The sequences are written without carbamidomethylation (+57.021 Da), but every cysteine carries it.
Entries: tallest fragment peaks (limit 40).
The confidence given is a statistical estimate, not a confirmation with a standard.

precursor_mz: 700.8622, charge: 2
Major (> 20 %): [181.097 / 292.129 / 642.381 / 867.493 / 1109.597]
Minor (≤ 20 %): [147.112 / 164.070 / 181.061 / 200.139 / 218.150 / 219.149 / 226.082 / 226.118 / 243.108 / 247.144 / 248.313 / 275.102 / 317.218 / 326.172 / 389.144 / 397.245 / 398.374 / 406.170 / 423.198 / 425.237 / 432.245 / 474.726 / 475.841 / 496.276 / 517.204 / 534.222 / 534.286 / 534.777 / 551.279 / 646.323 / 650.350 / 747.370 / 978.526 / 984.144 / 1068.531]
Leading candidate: YQNQPQPLDVAK
Assignment confidence: near certain, 99%
Monoisotopic mass: 1399.7096 Da
Precursor mass error: +0.2 ppm
Taxon: Caenorhabditis elegans
Precursor neutral mass: 1399.710 Da
Stretches of unproven order: Y1-Q2, P5-Q6, P7-L8
Interpreted peaks:
ion	m/z
y1	147.112
y2-H2O	200.139
y2	218.150
internal QP	226.118
internal QN	243.108
b2-NH3	275.102
b2	292.129
y3	317.218
internal PLD	326.172
b3-NH3	389.144
b3	406.170
internal PLDV	425.237
y4	432.245
internal PLDVA	496.276
b4-NH3	517.204
internal PQPLD	551.279
y6	642.381
internal PQPLDV	650.350
y8	867.493
y9-NH3	978.526
y10	1109.597

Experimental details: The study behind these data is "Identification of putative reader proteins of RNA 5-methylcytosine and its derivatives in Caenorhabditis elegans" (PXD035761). The sample was prepared from Caenorhabditis elegans. Conditions of this sample: material: whole worm lysate, RNA bait pulldown; time: gravid adult; medium: NGM plates with E. coli HB101. Cleavage enzyme: trypsin. The mass spectrometer used for acquisition was Q Exactive. The peak lists were processed by MaxQuant, which moves fragments of known charge to their 1+ m/z.